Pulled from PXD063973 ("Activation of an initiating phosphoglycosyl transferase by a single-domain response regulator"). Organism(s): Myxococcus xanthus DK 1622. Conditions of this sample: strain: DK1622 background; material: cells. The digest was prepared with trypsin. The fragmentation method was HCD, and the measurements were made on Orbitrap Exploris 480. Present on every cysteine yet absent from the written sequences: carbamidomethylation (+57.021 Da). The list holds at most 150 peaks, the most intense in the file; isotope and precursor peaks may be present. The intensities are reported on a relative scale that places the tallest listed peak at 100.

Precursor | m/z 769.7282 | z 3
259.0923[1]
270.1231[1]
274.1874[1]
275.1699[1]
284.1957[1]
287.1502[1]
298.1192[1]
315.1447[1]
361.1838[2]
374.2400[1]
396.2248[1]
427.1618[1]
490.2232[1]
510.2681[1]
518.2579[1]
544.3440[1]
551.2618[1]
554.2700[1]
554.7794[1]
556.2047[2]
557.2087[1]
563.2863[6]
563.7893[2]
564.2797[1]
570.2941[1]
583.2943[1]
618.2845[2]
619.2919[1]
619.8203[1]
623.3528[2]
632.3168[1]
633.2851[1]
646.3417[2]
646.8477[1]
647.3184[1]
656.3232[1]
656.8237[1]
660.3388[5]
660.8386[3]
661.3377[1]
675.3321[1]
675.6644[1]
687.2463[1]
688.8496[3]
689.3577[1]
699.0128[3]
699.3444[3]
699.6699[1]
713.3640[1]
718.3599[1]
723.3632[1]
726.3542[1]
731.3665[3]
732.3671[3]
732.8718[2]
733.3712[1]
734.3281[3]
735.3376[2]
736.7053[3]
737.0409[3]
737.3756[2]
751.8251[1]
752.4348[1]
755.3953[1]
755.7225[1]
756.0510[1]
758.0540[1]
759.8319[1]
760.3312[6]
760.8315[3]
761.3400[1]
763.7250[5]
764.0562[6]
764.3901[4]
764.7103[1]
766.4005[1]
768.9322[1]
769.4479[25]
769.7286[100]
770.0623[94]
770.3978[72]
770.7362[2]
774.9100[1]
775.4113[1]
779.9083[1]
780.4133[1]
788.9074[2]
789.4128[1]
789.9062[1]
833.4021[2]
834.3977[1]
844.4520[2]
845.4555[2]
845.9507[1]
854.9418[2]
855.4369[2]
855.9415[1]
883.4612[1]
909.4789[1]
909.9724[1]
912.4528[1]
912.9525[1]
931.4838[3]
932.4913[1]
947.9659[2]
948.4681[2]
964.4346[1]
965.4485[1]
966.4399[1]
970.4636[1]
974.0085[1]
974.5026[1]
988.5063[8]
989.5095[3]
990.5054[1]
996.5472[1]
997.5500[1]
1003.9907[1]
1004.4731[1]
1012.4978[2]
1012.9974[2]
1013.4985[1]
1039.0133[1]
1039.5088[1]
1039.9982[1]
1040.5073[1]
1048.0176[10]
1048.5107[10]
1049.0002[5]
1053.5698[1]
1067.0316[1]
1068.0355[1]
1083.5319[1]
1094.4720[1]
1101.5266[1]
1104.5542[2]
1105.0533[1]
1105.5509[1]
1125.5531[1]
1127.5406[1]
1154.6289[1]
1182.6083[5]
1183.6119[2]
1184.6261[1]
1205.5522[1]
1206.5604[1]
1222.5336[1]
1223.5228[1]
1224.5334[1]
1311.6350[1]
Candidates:
- VLAEADRQLGEHGSLLQEGER (near certain)
Mass error: +0.6 ppm
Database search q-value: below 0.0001
Protein match: Chaperone protein HscA homolog (hscA, Q1D2G2)
Position in protein: 538-558
Species: Myxococcus xanthus
Order taken from the database: G19-E20
Peak assignments: b3 (284.1957); y3 (361.1838); y4 (490.2232); y10-NH3^2+ (554.7794); y10^2+ (563.2863); y10^2+ M+1 (563.7893); b11-NH3^2+ (583.2943); y5 (618.2845); y5 M+1 (619.2919); y12-H2O^2+ (647.3184); y12^2+ (656.3232); y12^2+ M+1 (656.8237); b12^2+ (660.3388); b12^2+ M+1 (660.8386); b12^2+ M+2 (661.3377); y18^3+ (675.3321); y18^3+ M+1 (675.6644); b13^2+ (688.8496); b13^2+ M+1 (689.3577); y19^3+ (699.0128); y19^3+ M+1 (699.3444); y6-H2O (713.3640); b14-H2O^2+ (723.3632); y6 (731.3665); y6 M+1 (732.3671); y6 M+2 (733.3712); y20^3+ (736.7053); y20^3+ M+1 (737.0409); y20^3+ M+2 (737.3756); b7 (755.3953); p-H2O^3+ (763.7250); p-H2O^3+ M+1 (764.0562); p-H2O^3+ M+2 (764.3901); p^3+ (769.7286); p^3+ M+1 (770.0623); p^3+ M+2 (770.3978); p^3+ M+3 (770.7362); b15-H2O^2+ (779.9083); b15-H2O^2+ M+1 (780.4133); b15^2+ (788.9074); b15^2+ M+1 (789.4128); y7 (844.4520); b16^2+ (845.4555); b16^2+ M+1 (845.9507); y15^2+ (854.9418); y15^2+ M+1 (855.4369); y15^2+ M+2 (855.9415); b8 (883.4612); b17^2+ (909.4789); b17^2+ M+1 (909.9724); y16^2+ (912.4528); y16^2+ M+1 (912.9525); y8 (931.4838); y8 M+1 (932.4913); y17^2+ (947.9659); y17^2+ M+1 (948.4681); b18^2+ (974.0085); b18^2+ M+1 (974.5026); y9 (988.5063); y9 M+1 (989.5095); y9 M+2 (990.5054); b9 (996.5472); b9 M+1 (997.5500); y18-NH3^2+ (1003.9907); y18^2+ (1012.4978); y18^2+ M+1 (1012.9974); y18^2+ M+2 (1013.4985); y19-H2O^2+ (1039.0133); y19-NH3^2+ (1039.5088); y19^2+ (1048.0176); y19^2+ M+1 (1048.5107); b10 (1053.5698); b20^2+ (1067.0316); y20^2+ (1104.5542); y20^2+ M+1 (1105.0533); y20^2+ M+2 (1105.5509); y10 (1125.5531); b11 (1182.6083); b11 M+1 (1183.6119); y12 (1311.6350)